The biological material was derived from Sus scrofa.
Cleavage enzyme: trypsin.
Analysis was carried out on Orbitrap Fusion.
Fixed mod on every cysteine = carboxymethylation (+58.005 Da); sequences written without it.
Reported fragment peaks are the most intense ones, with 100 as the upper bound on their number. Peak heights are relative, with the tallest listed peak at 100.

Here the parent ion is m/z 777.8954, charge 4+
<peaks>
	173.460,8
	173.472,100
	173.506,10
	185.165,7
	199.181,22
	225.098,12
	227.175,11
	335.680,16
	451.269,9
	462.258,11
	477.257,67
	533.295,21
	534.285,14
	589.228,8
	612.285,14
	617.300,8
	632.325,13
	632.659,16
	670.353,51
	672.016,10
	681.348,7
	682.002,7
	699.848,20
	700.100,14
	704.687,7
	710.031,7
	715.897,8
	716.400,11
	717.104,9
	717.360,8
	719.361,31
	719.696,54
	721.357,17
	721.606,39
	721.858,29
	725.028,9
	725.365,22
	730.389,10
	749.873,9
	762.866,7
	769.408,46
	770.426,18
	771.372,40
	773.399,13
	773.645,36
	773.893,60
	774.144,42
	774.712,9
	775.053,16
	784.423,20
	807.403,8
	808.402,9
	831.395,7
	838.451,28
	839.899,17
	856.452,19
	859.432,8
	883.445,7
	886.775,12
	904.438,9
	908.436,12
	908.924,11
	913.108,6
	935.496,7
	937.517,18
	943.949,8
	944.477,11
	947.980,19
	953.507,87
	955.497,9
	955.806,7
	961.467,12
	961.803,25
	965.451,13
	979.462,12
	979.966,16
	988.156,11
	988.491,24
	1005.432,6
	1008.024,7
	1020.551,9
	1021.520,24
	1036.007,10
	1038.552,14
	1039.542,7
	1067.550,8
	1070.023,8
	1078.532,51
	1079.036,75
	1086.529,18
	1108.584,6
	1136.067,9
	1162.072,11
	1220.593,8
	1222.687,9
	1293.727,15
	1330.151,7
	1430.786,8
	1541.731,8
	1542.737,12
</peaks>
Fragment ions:
mz,ion
462.258,y4+
533.295,y5+
670.353,y6+
335.680,y6++
856.452,y8+
953.507,y9+
477.257,y9++
1067.550,y10+
534.285,y10++
1541.731,y14+
771.372,y14++
839.899,y15++
908.436,y16++
943.949,y17++
979.462,y18++
1036.007,y19++
1086.529,y20++
1136.067,y21++
886.775,y24+++
961.467,y26+++
721.357,y26++++
227.175,b2+
451.269,b4+
612.285,b5+
725.365,b6+
838.451,b7+
937.517,b8+
1038.552,b9+
1222.687,b11+
1293.727,b12+
1430.786,b13+
715.897,b13++
784.423,b14++
947.980,b17++
632.325,b17+++
1021.520,b18++
681.348,b18+++
1078.532,b19++
719.361,b19+++
859.432,b23+++
988.156,b27+++
935.496,y9-H2O+
831.395,y15-NH3++
1020.551,b9-H2O+
1070.023,b19-NH3++
1162.072,b21-NH3++
199.181,a2+
773.399,p-H2O++++
773.645,p-NH3++++
225.098,int SH
589.228,int PDDFN
632.659,b17+++ isotope
716.400,b13++ isotope
719.696,b19+++ isotope
721.606,y26++++ isotope
721.858,y26++++ 2nd isotope
773.893,p-NH3++++ isotope
774.144,p-NH3++++ 2nd isotope
961.803,y26+++ isotope
979.966,y18++ isotope
988.491,b27+++ isotope
1079.036,b19++ isotope
1542.737,y14+ isotope
What it could be:
  LLSHCLLVTLAAHHPDDFNPSVHASLDK: confident, 99%
Formula: C138H214N38O42S
Error: +0.8 ppm
Bond coverage: 20 of 27
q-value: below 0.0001
Stretches of unproven order: S3-H4, P15-D17, S21-V22, S25-D27